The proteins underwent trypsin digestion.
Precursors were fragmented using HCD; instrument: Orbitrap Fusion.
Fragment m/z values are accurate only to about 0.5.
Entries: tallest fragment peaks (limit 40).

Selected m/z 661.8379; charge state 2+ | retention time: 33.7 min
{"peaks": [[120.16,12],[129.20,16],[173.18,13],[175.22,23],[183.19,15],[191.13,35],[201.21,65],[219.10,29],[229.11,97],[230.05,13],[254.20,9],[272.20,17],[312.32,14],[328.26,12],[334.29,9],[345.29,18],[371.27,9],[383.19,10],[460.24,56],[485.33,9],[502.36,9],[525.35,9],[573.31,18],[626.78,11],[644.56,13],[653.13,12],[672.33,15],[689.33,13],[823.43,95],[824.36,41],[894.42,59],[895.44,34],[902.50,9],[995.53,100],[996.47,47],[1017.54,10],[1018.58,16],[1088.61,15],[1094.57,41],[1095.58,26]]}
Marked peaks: 175.22 is y1+, 502.36 is y4+, 573.31 is y5+, 823.43 is y7+, 894.42 is y8+, 995.53 is y9+, 1094.57 is y10+, 229.11 is b2+, 328.26 is b3+, 371.27 is y3-NH3+, 485.33 is y4-NH3+, 201.21 is a2+, 653.13 is p-H2O++, 824.36 is y7+ isotope, 895.44 is y8+ isotope, 996.47 is y9+ isotope, 1095.58 is y10+ isotope
Best hit: VEVTAYSANNVR (near certain)
PTMs: none
Share of listed intensity explained: 65%
Backbone bonds with an ion: 7 of 11
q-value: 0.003
Measured neutral mass: 1321.661 Da
Residues the ladder does not order: V1-E2, Y6-S7, N9-V11